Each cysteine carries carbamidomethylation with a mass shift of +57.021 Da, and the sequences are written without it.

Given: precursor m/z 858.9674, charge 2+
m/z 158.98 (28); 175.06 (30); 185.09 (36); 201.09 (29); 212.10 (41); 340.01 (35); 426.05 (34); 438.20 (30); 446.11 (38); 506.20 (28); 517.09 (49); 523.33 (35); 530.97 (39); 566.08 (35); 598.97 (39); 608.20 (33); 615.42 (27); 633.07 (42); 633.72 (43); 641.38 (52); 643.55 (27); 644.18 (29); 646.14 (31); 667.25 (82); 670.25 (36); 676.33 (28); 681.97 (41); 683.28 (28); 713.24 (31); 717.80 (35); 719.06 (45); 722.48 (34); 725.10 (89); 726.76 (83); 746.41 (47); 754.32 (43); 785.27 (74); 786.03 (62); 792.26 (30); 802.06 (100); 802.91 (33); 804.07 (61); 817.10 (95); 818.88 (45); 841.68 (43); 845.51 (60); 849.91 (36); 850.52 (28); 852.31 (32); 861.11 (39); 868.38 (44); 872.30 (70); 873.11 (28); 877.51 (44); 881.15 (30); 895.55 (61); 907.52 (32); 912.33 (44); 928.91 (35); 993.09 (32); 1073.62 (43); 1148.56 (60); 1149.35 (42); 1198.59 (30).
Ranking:
#1 EDPNIGVVLLTGAGPHK - 0.90
Modified residues: none
Mass error: -0.2 ppm
Explained intensity: 13%
Bond coverage: 5 of 16
From protein: 1,4-dihydroxy-2-naphthoyl-CoA synthase (menB, Q10XC8)
Residues: 63-79
Neutral mass: 1715.920 Da
Peak labels:
438.20 → y(4)
566.08 → y(6)
608.20 → b(6)-H2O
667.25 → y(7)
725.10 → b(7)
849.91 → parent-H2O^2
1148.56 → y(12)

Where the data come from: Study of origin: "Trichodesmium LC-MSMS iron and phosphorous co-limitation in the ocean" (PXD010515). Organism: Trichodesmium erythraeum IMS101. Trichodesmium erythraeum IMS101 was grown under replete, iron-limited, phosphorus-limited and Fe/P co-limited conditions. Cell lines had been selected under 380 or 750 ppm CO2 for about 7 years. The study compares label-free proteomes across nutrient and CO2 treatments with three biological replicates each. Conditions of this sample: strain: IMS101. Peptides were produced with trypsin as the protease. The mass spectrometer was Orbitrap Fusion. MS2 resolution: low (0.5 m/z tolerance).